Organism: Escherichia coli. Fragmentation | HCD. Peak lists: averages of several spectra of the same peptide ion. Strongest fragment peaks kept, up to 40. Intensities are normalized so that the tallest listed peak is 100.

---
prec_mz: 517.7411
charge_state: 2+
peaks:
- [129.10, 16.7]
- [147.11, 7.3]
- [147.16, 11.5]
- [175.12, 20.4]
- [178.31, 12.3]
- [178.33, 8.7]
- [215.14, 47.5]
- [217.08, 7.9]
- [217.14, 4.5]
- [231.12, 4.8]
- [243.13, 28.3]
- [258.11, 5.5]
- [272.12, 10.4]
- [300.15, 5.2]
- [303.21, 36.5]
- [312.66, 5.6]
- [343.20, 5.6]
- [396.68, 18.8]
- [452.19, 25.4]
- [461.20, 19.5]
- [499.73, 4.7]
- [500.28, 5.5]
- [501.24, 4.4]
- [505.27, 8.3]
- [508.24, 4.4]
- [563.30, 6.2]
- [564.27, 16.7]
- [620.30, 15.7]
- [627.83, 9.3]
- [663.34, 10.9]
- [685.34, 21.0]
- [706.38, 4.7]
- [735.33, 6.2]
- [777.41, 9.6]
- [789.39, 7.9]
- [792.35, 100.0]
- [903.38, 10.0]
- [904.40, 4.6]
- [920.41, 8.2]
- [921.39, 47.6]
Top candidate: IEGDDSDKR 0.99
PTMs: none
Monoisotopic mass: 1033.4676 Da
Assignments: y7+ = 792.35; y8+ = 921.39; a2+ = 215.14; y2+ = 303.21; b2+ = 243.13; y8-H2O++ = 452.19; y1+ = 175.12; y8++ = 461.20; y7++ = 396.68; y5+ = 620.30; y8-H2O+ = 903.38; y4+ = 505.27; y6+ = 735.33; b3+ = 300.15